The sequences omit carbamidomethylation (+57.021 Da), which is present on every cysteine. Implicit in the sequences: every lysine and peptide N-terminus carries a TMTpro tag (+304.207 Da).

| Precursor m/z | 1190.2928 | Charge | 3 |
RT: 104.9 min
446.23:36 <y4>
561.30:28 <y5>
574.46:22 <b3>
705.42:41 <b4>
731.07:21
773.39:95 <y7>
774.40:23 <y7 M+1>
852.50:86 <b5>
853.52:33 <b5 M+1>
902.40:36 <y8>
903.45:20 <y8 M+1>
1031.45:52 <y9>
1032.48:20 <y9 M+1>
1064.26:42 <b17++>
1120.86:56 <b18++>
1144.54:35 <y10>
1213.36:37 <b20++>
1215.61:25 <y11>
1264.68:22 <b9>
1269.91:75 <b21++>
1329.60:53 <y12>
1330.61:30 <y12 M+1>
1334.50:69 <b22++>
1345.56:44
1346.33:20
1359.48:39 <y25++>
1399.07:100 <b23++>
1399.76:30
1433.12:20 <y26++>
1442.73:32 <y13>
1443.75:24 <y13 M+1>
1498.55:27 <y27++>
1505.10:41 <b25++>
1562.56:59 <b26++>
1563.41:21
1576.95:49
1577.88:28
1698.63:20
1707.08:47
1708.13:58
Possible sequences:
  LGVMFPSLDTLVLANNHLNAIEEPDDSLAR (90%)
Mods: only the fixed ones
Chemical formula: C151[13C]7H255N39[15N]2O50S
Error: -0.1 ppm
Bonds covered: 13 of 29
Organism: Homo sapiens
Precursor neutral mass: 3567.857 Da
Residues the ladder does not order: L1-V3, P6-D9, T10-H17, P24-D25, S27-R30

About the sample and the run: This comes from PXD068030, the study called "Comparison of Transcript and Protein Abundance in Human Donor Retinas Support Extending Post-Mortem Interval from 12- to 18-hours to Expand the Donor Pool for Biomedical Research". The sample is from Homo sapiens. Sample details: material: retina (macular punch inferior to fovea); mixed in multiplex: post-mortem interval 12 h and 18 h, 7 donors; fraction: high pH fraction 33% acetonitrile. Digest: trypsin. Mass spectrometer Orbitrap Eclipse, fragmentation CID. Fragments were measured at unit resolution, so match them within 0.5 m/z.